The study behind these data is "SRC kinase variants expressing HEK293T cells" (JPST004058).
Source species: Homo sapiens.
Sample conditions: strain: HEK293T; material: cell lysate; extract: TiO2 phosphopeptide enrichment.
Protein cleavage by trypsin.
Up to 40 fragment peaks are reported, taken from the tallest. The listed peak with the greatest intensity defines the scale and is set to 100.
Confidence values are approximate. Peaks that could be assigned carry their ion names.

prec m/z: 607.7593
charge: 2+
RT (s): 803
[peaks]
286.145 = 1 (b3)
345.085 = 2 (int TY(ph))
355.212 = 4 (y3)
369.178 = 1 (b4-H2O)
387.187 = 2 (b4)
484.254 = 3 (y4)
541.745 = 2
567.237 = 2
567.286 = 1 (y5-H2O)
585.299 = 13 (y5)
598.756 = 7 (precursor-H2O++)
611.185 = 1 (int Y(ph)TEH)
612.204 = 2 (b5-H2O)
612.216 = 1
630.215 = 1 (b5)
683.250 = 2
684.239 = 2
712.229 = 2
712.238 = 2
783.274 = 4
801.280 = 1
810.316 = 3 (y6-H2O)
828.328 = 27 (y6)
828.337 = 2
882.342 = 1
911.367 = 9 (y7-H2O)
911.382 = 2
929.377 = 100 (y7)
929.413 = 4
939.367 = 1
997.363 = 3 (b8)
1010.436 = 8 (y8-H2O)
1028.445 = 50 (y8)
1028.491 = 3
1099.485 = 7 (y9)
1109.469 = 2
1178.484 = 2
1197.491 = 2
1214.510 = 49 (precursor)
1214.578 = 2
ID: DAVTY(ph)TEHAK (very high, 99%)
Modified residues: phosphorylation on Y5; Error: +2.0 ppm; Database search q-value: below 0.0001; Taxon: Homo sapiens; Precursor neutral mass: 1213.504 Da; Order not shown by the fragments: A9-K10